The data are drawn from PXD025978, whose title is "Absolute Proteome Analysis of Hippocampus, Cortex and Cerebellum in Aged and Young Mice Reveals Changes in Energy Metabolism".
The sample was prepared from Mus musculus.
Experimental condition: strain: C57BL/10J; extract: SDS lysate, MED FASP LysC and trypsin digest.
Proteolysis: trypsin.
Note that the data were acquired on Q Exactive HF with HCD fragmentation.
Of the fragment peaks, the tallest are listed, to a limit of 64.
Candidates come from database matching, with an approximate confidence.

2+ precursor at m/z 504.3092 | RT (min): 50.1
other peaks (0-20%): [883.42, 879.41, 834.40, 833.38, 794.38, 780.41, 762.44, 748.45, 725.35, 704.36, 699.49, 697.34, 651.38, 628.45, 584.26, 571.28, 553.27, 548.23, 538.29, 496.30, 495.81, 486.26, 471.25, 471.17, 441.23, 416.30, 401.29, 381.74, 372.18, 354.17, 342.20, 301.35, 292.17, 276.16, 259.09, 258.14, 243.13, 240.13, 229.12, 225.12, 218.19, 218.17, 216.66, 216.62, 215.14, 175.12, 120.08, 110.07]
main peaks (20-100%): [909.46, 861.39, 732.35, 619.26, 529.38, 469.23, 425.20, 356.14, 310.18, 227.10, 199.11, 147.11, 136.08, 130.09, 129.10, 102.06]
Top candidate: [Acetyl]-SILRIHAR
Probability: 90%
Modified residues: acetylation on the N-terminus; Molecular formula: C44H78N16O11; Monoisotopic mass: 1006.6036 Da; Precursor error: +0.2 ppm; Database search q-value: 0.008; Precursor neutral mass: 1006.604 Da
Ions assigned:
102.06: a1
110.07: H immonium
175.12: y1
215.14: a2
225.12: b2-H2O
243.13: b2
381.74: b6²⁺
496.30: y4
748.45: y6-NH3